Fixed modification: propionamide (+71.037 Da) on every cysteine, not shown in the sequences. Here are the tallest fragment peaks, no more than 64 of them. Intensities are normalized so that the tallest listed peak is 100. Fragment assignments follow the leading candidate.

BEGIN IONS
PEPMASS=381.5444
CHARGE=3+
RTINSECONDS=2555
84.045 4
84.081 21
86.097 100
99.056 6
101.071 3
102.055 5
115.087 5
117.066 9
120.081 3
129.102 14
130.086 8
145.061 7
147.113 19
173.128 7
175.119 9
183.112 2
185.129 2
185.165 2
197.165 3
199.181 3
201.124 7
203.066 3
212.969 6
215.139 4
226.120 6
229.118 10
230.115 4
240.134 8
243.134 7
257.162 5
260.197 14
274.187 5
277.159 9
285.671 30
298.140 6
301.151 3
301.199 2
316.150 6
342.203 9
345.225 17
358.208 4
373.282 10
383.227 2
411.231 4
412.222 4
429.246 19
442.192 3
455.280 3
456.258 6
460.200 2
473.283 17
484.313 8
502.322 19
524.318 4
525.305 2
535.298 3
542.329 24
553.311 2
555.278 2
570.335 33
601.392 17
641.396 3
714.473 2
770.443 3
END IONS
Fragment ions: 175.119: y1 | 274.187: y2 | 345.225: y3 | 473.283: y4 | 570.335: y5 | 285.671: y5^2 | 145.061: b2 | 460.200: b5 | 257.162: y2-17 | 456.258: y4-17 | 553.311: y5-17 | 277.159: y5-17^2 | 240.134: b3-18 | 442.192: b5-18 | 555.278: b6-18 | 117.066: a2 | 173.128: internal SL-28 | 183.112: internal SL-18 | 201.124: internal SL | 203.066: internal DS | 226.120: internal PQ | 229.118: internal LD | 298.140: internal SLD-18 | 316.150: internal SLD | 84.045: Imm-Q-17 | 86.097: Imm-L/I | 101.071: Imm-Q
Interpretation: GSLDSLPQAVR
Confidence in the match: 99%
Other contenders: none close
Mods: none | Monoisotopic mass: 1141.6091 Da | Error: +2.0 ppm | Explained intensity: 54% | Bond coverage: 7 of 10 | Protein match: Phosphoenolpyruvate carboxykinase, cytosolic [GTP] (PCK1, Q8HYZ4) | Location: 18-28 | Species: Bos taurus | Measured neutral mass: 1141.611 Da

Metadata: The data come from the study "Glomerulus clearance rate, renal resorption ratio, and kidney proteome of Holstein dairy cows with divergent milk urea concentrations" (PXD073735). Source species: Bos taurus. The sample: strain: German Holstein; material: kidney cortex and medulla; medium: total mixed ration, 15% crude protein. Digestion enzyme: trypsin. The peptides were measured on Q Exactive HF.